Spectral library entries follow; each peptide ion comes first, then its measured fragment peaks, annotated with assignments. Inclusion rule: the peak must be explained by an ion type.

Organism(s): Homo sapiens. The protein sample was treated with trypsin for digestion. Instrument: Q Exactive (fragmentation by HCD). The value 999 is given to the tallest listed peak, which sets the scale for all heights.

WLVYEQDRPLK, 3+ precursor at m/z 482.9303
102.055	58	E immonium
129.103	338	y(1)-H2O
130.087	248	y(1)-NH3
136.076	869	Y immonium
147.113	237	y(1)
159.092	999	W immonium
185.165	330	internal LV-CO
213.160	78	internal LV
272.176	389	a(2)
378.720	87	y(6)^2
513.347	212	y(4)
524.776	245	y(8)^2
574.310	112	y(9)^2
628.374	113	y(5)
630.854	86	y(10)^2
739.403	64	y(6)-NH3
756.440	264	y(6)
867.459	69	y(7)-H2O
885.478	323	y(7)
1048.547	296	y(8)
Probability correct: 99%

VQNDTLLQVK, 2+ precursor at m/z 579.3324
101.072	177	Q immonium
129.103	581	y(1)-H2O
130.087	227	y(1)-NH3
147.113	425	y(1)
187.145	108	internal TL-CO
200.140	159	a(2)
210.125	54	b(2)-H2O
211.108	548	b(2)-NH3
215.139	134	internal TL
228.135	809	b(2)
230.078	62	internal ND
242.150	192	internal LQ
243.110	97	internal QN
246.182	282	y(2)
313.113	183	internal NDT-H2O
331.127	156	internal NDT
355.233	56	internal LLQ
356.231	191	y(3)-H2O
357.211	253	y(3)-NH3
374.240	339	y(3)
444.208	197	internal NDTL
454.304	46	internal LLQV
487.325	514	y(4)
520.791	396	y(9)-H2O^2
529.793	51	y(9)^2
600.408	315	y(5)
701.457	278	y(6)
816.480	247	y(7)
913.502	161	y(8)-NH3
930.528	999	y(8)
1041.562	240	y(9)-NH3
Probability correct: 99%

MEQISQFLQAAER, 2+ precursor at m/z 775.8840
101.071	518	Q immonium
104.054	298	M immonium
120.081	999	F immonium
173.129	84	internal IS-CO
175.119	351	y(1)
183.114	131	internal IS-H2O
201.124	168	internal IS
233.095	115	a(2)
258.108	75	internal EQ
261.091	305	b(2)
304.163	86	y(2)
389.149	525	b(3)
446.240	147	y(4)
574.292	125	y(5)
687.378	374	y(6)
834.449	372	y(7)
962.505	347	y(8)
1049.538	809	y(9)
Probability correct: 99%